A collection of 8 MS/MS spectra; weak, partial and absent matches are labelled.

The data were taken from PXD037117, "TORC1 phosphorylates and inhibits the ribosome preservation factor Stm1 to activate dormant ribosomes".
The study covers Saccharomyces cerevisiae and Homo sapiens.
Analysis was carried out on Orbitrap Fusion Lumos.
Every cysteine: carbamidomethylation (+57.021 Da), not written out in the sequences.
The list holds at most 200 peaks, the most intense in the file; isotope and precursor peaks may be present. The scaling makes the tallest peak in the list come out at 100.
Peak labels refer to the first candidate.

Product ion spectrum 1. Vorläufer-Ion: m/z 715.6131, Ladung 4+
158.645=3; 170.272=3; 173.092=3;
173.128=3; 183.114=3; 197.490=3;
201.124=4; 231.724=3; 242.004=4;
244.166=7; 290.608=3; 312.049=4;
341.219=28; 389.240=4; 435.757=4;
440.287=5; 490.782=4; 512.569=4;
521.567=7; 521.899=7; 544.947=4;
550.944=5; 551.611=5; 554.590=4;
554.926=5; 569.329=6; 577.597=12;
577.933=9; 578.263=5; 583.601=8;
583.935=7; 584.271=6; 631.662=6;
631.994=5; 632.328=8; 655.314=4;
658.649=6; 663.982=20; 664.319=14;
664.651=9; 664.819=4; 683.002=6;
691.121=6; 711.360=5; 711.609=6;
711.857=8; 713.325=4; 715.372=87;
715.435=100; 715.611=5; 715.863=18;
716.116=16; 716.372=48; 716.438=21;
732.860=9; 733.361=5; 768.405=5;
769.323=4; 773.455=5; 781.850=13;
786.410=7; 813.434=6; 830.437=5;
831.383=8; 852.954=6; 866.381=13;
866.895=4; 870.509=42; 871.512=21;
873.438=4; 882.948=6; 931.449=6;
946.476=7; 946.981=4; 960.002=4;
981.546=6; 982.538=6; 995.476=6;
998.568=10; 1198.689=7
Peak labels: none
Likeliest peptide: not identified

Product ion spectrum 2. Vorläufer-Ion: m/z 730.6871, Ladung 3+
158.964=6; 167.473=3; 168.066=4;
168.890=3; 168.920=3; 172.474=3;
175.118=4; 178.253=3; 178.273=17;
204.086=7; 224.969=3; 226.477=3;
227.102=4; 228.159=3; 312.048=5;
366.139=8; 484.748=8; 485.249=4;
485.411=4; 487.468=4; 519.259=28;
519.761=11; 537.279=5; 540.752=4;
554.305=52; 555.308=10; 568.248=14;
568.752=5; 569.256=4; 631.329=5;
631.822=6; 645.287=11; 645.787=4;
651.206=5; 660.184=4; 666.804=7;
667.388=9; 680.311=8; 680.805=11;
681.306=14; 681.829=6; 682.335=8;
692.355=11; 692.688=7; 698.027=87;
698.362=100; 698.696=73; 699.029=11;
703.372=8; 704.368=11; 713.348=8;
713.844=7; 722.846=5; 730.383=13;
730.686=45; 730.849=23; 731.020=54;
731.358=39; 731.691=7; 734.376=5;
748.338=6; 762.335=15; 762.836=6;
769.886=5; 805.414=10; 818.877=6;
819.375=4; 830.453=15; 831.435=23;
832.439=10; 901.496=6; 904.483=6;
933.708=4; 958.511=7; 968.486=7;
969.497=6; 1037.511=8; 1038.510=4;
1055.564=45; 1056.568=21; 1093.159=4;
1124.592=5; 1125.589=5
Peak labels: 175.118 [y1], 484.748 [b9++], 485.249 [b9++ M+1], 519.259 [b10-H3PO4++], 519.761 [b10-H3PO4++ M+1], 537.279 [y5-NH3], 554.305 [y5], 555.308 [y5 M+1], 568.248 [b10++], 568.752 [b10++ M+1], 569.256 [b10++ M+2], 631.329 [y12-H3PO4++], 631.822 [b13-H3PO4++], 645.287 [b12++], 645.787 [b12++ M+1], 667.388 [y6], 680.311 [y12++], 680.805 [b13++], 681.306 [b13++ M+1], 698.027 [precursor-H3PO4+++], 698.362 [precursor-H3PO4+++ M+1], 698.696 [precursor-H3PO4+++ M+2], 699.029 [precursor-H3PO4+++ M+3], 703.372 [b7], 713.348 [b14-H3PO4++], 713.844 [b14-H3PO4++ M+1], 730.686 [precursor+++], 731.020 [precursor+++ M+1], 731.358 [precursor+++ M+2], 731.691 [precursor+++ M+3], 762.335 [b14++], 762.836 [b14++ M+1], 769.886 [b15-H3PO4++], 818.877 [b15++], 819.375 [b15++ M+1], 830.453 [y7], 831.435 [b8], 832.439 [b8 M+1], 901.496 [y8], 958.511 [y9], 968.486 [b9], 969.497 [b9 M+1], 1037.511 [b10-H3PO4], 1038.510 [b10-H3PO4 M+1], 1055.564 [y10], 1056.568 [y10 M+1], 1124.592 [y11-H3PO4], 1125.589 [y11-H3PO4 M+1]
Likeliest peptide: RGSTTTVQHS(ph)PGAYIPPNAR (high)
Mods: phosphorylation on S10
Molecular formula: C90H145N30O32P
Theoretical neutral mass: 2189.0379 Da
Backbone bonds with an ion: 10 of 19

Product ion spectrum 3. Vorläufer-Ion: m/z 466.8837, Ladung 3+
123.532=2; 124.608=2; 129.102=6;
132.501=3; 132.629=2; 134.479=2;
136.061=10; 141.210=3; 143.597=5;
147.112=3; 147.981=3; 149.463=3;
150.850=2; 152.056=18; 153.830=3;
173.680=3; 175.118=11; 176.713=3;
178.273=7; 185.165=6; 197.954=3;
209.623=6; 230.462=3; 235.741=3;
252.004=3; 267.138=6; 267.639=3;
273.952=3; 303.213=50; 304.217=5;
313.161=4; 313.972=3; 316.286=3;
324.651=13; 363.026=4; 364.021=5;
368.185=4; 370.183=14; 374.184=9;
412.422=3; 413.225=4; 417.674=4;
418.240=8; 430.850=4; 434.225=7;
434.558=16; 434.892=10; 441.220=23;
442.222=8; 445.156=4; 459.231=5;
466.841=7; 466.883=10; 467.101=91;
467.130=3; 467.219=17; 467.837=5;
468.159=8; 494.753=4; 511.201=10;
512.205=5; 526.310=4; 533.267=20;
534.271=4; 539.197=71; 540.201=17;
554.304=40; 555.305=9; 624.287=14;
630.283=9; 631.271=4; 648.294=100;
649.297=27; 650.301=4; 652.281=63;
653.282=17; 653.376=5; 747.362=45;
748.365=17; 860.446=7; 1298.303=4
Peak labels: 143.597 [y2-NH3++], 175.118 [y1], 209.623 [y3++], 267.138 [y4++], 267.639 [y4++ M+1], 303.213 [y2], 304.217 [y2 M+1], 313.161 [b3-H3PO4], 324.651 [y5++], 370.183 [b4-H3PO4], 374.184 [y6++], 418.240 [y3], 434.225 [precursor-H3PO4+++], 441.220 [b5-H3PO4], 442.222 [b5-H3PO4 M+1], 445.156 [internal VDDD], 466.883 [precursor+++], 494.753 [y9++], 511.201 [a5], 512.205 [a5 M+1], 533.267 [y4], 534.271 [y4 M+1], 539.197 [b5], 540.201 [b5 M+1], 554.304 [b6-H3PO4], 555.305 [b6-H3PO4 M+1], 624.287 [a6], 630.283 [y5-H2O], 631.271 [y5-NH3], 648.294 [y5], 649.297 [y5 M+1], 650.301 [y5 M+2], 652.281 [b6], 653.282 [b6 M+1], 653.376 [b7-H3PO4], 747.362 [y6], 748.365 [y6 M+1], 860.446 [y7]
Likeliest peptide: RS(ph)SGALVDDDKR (low); alternatively RSS(ph)GALVDDDKR (low)

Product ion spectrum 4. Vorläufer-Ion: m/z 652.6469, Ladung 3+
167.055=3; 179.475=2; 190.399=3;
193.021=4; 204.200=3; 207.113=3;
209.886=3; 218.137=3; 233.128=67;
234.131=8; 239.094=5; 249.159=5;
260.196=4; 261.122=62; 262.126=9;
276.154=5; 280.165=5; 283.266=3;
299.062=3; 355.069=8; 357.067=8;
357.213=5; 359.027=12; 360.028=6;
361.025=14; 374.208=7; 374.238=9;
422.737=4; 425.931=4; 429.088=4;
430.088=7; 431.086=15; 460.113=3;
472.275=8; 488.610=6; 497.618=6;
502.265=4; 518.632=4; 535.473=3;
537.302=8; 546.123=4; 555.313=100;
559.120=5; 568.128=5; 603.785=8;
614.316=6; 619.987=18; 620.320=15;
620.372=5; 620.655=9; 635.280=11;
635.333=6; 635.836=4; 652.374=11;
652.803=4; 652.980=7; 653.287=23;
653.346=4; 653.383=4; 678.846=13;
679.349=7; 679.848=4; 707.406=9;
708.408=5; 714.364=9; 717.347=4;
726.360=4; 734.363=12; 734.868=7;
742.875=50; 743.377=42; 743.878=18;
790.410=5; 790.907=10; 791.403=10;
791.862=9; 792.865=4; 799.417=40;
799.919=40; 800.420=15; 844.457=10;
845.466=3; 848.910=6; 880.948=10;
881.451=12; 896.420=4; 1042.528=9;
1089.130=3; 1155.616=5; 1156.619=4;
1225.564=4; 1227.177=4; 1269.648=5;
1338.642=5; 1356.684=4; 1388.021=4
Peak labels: 233.128 [a2], 234.131 [a2 M+1], 260.196 [y2], 261.122 [b2], 262.126 [b2 M+1], 357.213 [y3-NH3], 374.208 [b3], 374.238 [y3], 422.737 [y7++], 502.265 [b5], 619.987 [precursor-H3PO4+++], 620.320 [precursor-H3PO4+++ M+1], 620.372 [y5], 620.655 [precursor-H3PO4+++ M+2], 635.333 [y11-H3PO4++], 635.836 [y11-H3PO4++ M+1], 678.846 [y12-H3PO4++], 679.349 [y12-H3PO4++ M+1], 679.848 [y12-H3PO4++ M+2], 707.406 [y6], 708.408 [y6 M+1], 714.364 [y13-H3PO4++], 844.457 [y7], 845.466 [y7 M+1], 880.948 [y16-H3PO4++], 881.451 [y16-H3PO4++ M+1], 1042.528 [y9-H3PO4], 1155.616 [y10-H3PO4], 1156.619 [y10-H3PO4 M+1], 1269.648 [y11-H3PO4], 1356.684 [y12-H3PO4]
Likeliest peptide: PYIGASNLS(ph)EHSFVNLK (high)
Mods: phosphorylation on S9
Molecular formula: C85H131N22O29P
Theoretical neutral mass: 1954.9190 Da
Backbone bonds with an ion: 8 of 16

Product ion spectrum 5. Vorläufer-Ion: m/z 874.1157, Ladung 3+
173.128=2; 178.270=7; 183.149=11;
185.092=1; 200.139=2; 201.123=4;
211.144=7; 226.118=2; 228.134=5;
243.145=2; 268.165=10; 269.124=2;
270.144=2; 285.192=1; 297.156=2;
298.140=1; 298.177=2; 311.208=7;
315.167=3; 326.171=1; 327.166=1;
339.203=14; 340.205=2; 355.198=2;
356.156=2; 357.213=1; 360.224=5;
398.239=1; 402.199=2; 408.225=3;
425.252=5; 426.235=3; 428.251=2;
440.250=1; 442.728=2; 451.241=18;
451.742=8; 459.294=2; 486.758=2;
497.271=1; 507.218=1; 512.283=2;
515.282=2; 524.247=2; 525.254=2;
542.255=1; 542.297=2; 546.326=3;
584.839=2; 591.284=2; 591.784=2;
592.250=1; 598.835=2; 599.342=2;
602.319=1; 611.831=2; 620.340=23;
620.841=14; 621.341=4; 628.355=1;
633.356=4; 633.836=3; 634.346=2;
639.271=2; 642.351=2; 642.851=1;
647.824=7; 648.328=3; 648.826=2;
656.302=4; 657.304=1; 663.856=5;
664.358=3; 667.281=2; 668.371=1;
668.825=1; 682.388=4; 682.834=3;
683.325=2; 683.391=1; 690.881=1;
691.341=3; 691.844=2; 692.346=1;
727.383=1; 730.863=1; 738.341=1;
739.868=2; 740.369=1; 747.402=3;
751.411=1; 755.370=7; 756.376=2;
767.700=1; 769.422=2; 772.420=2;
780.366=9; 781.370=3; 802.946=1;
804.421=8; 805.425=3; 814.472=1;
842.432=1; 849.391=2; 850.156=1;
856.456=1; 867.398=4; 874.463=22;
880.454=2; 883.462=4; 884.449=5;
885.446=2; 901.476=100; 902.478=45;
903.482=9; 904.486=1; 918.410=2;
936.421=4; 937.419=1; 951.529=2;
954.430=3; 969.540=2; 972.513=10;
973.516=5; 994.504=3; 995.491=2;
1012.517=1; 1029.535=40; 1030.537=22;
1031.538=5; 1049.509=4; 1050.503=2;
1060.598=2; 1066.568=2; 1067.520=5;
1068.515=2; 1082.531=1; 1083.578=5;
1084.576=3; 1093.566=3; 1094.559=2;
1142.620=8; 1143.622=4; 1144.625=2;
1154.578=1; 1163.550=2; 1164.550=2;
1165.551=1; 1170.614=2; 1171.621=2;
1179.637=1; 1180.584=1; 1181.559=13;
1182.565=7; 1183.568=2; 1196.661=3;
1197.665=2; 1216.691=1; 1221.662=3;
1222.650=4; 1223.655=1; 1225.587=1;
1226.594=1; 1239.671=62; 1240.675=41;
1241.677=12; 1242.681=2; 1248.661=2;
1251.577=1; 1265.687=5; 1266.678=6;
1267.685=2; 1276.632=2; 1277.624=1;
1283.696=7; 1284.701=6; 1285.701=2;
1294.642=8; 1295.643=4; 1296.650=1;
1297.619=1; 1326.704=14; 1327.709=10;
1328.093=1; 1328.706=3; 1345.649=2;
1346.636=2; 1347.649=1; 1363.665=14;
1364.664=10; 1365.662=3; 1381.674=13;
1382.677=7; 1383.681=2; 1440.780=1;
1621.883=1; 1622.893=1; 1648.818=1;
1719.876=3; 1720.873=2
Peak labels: 173.128 [internal SI-CO], 183.149 [internal PL-CO], 185.092 [internal SP], 200.139 [internal LN-CO], 201.123 [internal SI], 211.144 [internal PL], 226.118 [b2-NH3], 228.134 [internal LN], 243.145 [b2], 268.165 [internal PLG], 269.124 [internal PGN], 297.156 [internal NSI-H2O], 298.177 [internal LSP], 315.167 [internal NSI], 339.203 [internal PLGA], 340.205 [internal PLGA M+1], 355.198 [internal SPLG], 356.156 [internal PGNS], 360.224 [y3], 402.199 [internal SSLN], 425.252 [b4-H2O], 426.235 [b4-NH3], 428.251 [internal SLNL], 442.728 [y9-NH3++], 451.241 [y9++], 451.742 [y9++ M+1], 459.294 [y4], 486.758 [y10++], 512.283 [b5-H3PO4], 542.255 [internal PGNSSV], 542.297 [b11-H3PO4++], 546.326 [y5], 591.284 [b11++], 591.784 [b11++ M+1], 592.250 [b5-H2O], 598.835 [b12-H3PO4++], 599.342 [b12-H3PO4++ M+1], 611.831 [y13-NH3++], 620.340 [y13++], 620.841 [y13++ M+1], 621.341 [y13++ M+2], 633.356 [y6], 642.351 [b13-H3PO4++], 642.851 [b13-H3PO4++ M+1], 647.824 [b12++], 648.328 [b12++ M+1], 648.826 [b12++ M+2], 663.856 [y14++], 664.358 [y14++ M+1], 667.281 [b6], 682.388 [b7-H3PO4], 682.834 [b13-NH3++], 683.325 [b13-NH3++ M+1], 683.391 [b7-H3PO4 M+1], 690.881 [b14-H3PO4++], 691.341 [b13++], 691.844 [b13++ M+1], 692.346 [b13++ M+2], 730.863 [b14-H2O++], 739.868 [b14++], 740.369 [b14++ M+1], 747.402 [y7], 769.422 [b8-H3PO4], 780.366 [b7], 781.370 [b7 M+1], 804.421 [y8], 805.425 [y8 M+1], 849.391 [b8-H2O], 856.456 [b9-H3PO4], 867.398 [b8], 883.462 [y9-H2O], 884.449 [y9-NH3], 885.446 [y9-NH3 M+1], 901.476 [y9], 902.478 [y9 M+1], 903.482 [y9 M+2], 904.486 [y9 M+3], 936.421 [b9-H2O], 937.419 [b9-H2O M+1], 954.430 [b9], 969.540 [b10-H3PO4], 972.513 [y10], 973.516 [y10 M+1], 994.504 [b20++], 1012.517 [y11-NH3], 1029.535 [y11], 1030.537 [y11 M+1], 1031.538 [y11 M+2], 1049.509 [b10-H2O], 1050.503 [b10-H2O M+1], 1067.520 [b10], 1068.515 [b10 M+1], 1083.578 [b11-H3PO4], 1084.576 [b11-H3PO4 M+1], 1142.620 [y12], 1143.622 [y12 M+1], 1144.625 [y12 M+2], 1163.550 [b11-H2O], 1164.550 [b11-H2O M+1], 1165.551 [b11-H2O M+2], 1181.559 [b11], 1182.565 [b11 M+1], 1183.568 [b11 M+2], 1196.661 [b12-H3PO4], 1197.665 [b12-H3PO4 M+1], 1221.662 [y13-H2O], 1222.650 [y13-NH3], 1223.655 [y13-NH3 M+1], 1239.671 [y13], 1240.675 [y13 M+1], 1241.677 [y13 M+2], 1242.681 [y13 M+3], 1276.632 [b12-H2O], 1277.624 [b12-H2O M+1], 1283.696 [b13-H3PO4], 1284.701 [b13-H3PO4 M+1], 1285.701 [b13-H3PO4 M+2], 1294.642 [b12], 1295.643 [b12 M+1], 1296.650 [b12 M+2], 1326.704 [y14], 1327.709 [y14 M+1], 1328.706 [y14 M+2], 1363.665 [b13-H2O], 1364.664 [b13-H2O M+1], 1365.662 [b13-H2O M+2], 1381.674 [b13], 1382.677 [b13 M+1], 1383.681 [b13 M+2], 1621.883 [b17-H3PO4], 1622.893 [b17-H3PO4 M+1], 1719.876 [b17], 1720.873 [b17 M+1]
Likeliest peptide: KNSIS(ph)GLSSLNLSPLGAPGNSSVNVK (low); alternatively KNS(ph)ISGLSSLNLSPLGAPGNSSVNVK (low)

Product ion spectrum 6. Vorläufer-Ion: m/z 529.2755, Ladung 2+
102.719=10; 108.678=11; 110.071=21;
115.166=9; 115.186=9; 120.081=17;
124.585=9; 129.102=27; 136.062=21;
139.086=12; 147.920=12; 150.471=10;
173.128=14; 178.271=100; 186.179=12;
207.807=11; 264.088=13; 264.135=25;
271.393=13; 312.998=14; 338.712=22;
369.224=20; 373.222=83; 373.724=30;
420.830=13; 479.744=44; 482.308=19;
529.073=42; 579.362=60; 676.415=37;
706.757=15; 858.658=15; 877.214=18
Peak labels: 338.712 [y6++], 369.224 [y3], 373.222 [y7-H3PO4++], 373.724 [y7-H3PO4++ M+1], 482.308 [y4], 579.362 [y5], 676.415 [y6]
Likeliest peptide: ITS(ph)PPLPPR (fairly high); alternatively IT(ph)SPPLPPR (very low)
Mods: phosphorylation on S3
Molecular formula: C45H77N12O15P
Theoretical neutral mass: 1056.5369 Da
Backbone bonds with an ion: 4 of 8

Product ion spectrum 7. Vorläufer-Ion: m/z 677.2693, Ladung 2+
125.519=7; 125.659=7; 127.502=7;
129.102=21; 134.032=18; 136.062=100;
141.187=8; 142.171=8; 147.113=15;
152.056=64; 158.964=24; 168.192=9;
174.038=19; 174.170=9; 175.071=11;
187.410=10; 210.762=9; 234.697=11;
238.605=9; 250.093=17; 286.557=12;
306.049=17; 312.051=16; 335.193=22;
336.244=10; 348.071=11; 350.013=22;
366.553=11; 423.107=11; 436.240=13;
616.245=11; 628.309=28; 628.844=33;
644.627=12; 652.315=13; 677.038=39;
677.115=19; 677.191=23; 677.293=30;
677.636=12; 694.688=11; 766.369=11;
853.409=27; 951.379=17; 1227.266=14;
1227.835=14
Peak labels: 129.102 [y1-H2O], 147.113 [y1], 175.071 [b2], 335.193 [y3], 436.240 [y4], 766.369 [y7-H3PO4], 853.409 [y8-H3PO4], 951.379 [y8]
Likeliest peptide: SSNNSNS(ph)FTSTK (fairly high)
Mods: phosphorylation on S7
Molecular formula: C50H81N16O26P
Theoretical neutral mass: 1352.5246 Da
Backbone bonds with an ion: 5 of 11

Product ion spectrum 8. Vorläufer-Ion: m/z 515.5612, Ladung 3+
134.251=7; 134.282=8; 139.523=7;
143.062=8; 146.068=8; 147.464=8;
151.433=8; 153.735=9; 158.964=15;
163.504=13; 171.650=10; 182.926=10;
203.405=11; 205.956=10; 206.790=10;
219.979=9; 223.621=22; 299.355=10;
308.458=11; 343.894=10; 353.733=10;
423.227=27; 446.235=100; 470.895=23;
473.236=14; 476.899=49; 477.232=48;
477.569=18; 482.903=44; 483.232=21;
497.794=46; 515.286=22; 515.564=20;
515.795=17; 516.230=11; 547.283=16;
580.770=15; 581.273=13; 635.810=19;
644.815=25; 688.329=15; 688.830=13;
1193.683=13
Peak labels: none
Likeliest peptide: unassigned